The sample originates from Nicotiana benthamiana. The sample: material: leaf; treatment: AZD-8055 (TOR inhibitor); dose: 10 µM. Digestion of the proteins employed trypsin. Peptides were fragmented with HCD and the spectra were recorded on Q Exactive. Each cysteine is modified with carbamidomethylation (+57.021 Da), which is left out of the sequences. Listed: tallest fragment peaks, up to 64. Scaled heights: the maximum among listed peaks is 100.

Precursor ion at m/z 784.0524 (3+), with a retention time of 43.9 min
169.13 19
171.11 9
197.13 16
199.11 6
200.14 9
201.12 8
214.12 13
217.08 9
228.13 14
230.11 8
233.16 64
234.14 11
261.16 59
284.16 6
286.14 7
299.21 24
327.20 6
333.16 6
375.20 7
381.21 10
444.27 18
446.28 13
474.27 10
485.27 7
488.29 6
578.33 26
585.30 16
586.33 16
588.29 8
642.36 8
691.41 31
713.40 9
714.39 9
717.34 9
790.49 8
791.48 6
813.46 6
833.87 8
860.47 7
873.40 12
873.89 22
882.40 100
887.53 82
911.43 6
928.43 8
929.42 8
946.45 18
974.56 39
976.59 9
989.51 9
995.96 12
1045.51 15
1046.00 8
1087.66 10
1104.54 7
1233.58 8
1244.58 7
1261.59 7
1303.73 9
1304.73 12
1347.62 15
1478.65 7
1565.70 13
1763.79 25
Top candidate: IFVGGIPTSMNEDEFKGFFSK
Estimated confidence: secure
PTMs: none
Calculated monoisotopic mass: 2349.1351 Da
Explained intensity: 48%
Bonds covered: 16 of 20
Neutral mass: 2349.135 Da
Order taken from the database: I1-F2, G17-F18, S20-K21
Matched peaks: [(171.11, "internal GI"), (199.11, "internal PT"), (214.12, "internal VGG"), (228.13, "internal GGI"), (233.16, "a2+"), (234.14, "y2+"), (261.16, "b2+"), (286.14, "internal PTS"), (327.20, "internal VGGI"), (381.21, "y3+"), (474.27, "b5+"), (585.30, "y5+"), (713.40, "y6+"), (833.87, "y14++"), (860.47, "y7+"), (873.40, "y15-H2O++"), (873.89, "y15-NH3++"), (882.40, "y15++"), (989.51, "y8+"), (995.96, "y18++"), (1104.54, "y9+"), (1233.58, "y10+"), (1347.62, "y11+"), (1478.65, "y12+"), (1565.70, "y13+"), (1763.79, "y15+")]